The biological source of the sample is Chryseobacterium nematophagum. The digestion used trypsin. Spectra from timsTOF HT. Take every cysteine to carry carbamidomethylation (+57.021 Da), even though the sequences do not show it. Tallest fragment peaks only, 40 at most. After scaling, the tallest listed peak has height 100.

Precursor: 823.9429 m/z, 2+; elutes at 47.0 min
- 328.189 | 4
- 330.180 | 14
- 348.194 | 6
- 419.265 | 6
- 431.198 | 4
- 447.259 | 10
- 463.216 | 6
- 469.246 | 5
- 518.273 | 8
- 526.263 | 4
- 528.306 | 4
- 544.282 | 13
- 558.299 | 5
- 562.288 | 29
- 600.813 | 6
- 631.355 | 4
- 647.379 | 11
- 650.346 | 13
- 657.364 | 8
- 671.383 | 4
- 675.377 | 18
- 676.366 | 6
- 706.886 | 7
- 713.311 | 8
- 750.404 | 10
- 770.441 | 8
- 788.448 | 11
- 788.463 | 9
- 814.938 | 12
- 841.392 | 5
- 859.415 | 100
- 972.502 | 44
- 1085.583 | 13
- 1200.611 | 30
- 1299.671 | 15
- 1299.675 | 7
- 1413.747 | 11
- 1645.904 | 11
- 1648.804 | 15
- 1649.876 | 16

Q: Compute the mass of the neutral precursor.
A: 1645.871 Da = 2 × (m/z − 1.00728).

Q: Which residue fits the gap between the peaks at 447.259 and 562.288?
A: The residue matching the gap of 115.029 is aspartate (D), residue mass 115.027.

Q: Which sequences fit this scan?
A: FSIVDIIPNEKEDK
Chance of being right: 99%
Also possible: none

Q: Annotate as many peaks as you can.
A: 859.42 = y7 | 972.50 = y8 | 1085.58 = y9 | 1200.61 = y10 | 600.81 = y10^2+ | 1299.68 = y11 | 650.35 = y11^2+ | 706.89 = y12^2+ | 750.40 = y13^2+ | 348.19 = b3 | 447.26 = b4 | 562.29 = b5 | 675.38 = b6 | 788.45 = b7 | 841.39 = y7-H2O | 330.18 = b3-H2O | 544.28 = b5-H2O | 657.36 = b6-H2O | 770.44 = b7-H2O | 419.27 = a4 | 647.38 = a6 | 814.94 = p-H2O^2+ | 328.19 = IVD internal | 713.31 = PNEKED internal

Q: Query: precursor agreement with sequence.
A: With a calculated m/z of 823.9354, the error comes to +9.1 ppm.

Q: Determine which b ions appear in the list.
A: b3, b4, b5, b6 and b7.

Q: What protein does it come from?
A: Uncharacterized protein (D1631_15340, A0A3M7TJC9), residues 179 to 192 (shared; other genes: 1).